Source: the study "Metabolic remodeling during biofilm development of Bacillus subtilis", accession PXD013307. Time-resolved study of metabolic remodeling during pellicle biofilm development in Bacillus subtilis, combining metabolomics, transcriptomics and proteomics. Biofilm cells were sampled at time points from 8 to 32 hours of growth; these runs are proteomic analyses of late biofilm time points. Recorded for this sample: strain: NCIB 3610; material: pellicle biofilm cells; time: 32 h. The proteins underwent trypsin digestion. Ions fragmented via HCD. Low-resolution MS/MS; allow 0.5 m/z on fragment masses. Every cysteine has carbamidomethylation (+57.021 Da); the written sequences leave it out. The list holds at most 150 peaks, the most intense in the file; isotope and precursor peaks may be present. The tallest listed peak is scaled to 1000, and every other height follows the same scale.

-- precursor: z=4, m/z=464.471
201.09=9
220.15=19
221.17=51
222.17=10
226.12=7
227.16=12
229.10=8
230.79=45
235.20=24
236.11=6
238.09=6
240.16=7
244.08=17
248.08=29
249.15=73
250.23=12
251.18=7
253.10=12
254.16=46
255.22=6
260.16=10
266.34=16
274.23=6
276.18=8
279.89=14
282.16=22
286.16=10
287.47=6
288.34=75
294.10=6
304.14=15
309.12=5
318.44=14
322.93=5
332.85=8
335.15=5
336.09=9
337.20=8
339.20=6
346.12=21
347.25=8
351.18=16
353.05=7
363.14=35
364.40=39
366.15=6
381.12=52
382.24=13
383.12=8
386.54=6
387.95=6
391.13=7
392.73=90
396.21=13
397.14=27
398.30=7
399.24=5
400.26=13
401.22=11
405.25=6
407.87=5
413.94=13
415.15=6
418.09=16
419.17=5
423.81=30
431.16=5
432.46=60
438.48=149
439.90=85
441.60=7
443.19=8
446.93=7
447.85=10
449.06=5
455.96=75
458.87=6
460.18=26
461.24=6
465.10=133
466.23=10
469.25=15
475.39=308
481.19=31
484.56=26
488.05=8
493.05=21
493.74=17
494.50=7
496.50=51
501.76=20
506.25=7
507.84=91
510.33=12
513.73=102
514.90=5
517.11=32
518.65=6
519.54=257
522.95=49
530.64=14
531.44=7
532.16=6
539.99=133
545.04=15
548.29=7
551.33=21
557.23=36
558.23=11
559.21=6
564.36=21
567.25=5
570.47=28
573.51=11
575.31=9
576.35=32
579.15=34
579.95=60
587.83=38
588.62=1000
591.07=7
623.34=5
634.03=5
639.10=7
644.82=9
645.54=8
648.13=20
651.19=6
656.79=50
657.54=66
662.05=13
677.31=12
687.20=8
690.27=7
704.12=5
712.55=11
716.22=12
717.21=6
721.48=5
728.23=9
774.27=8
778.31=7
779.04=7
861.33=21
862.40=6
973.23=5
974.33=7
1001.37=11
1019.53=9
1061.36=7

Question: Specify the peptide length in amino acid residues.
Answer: Residues: 16.

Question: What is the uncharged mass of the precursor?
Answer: 1853.855 Da, which is the difference m/z − 1.00728 multiplied by 4.

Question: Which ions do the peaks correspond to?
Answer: 588.62: y10++, 475.39: y12-H2O+++ or y12-NH3+++, 519.54: y13+++, 438.48: y11+++, 539.99: y9++, 513.73: y13-NH3+++ or y13-H2O+++, 392.73: y10+++, 439.90: y7++, 288.34: y4++, 496.50: y8++, 656.79: y11++, 230.79: y3++, 397.14: b4-H2O, 282.16: b3-H2O, 861.33: y7-NH3, 398.30: b4-H2O 13C, 862.40: y7-NH3 13C

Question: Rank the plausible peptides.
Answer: EGLDQHPSISSEDRER [confident]

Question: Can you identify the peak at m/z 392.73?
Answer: The signal at m/z 392.73 corresponds to y10+++, namely the last 10 residues (PSISSEDRER), charge 3+.

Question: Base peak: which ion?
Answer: The signal at m/z 588.62 corresponds to y10++, namely the last 10 residues (PSISSEDRER), charge 2+.

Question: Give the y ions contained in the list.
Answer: y3, y4, y7, y8, y9, y10, y11 and y13.

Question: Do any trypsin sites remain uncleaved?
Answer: 1, after R14.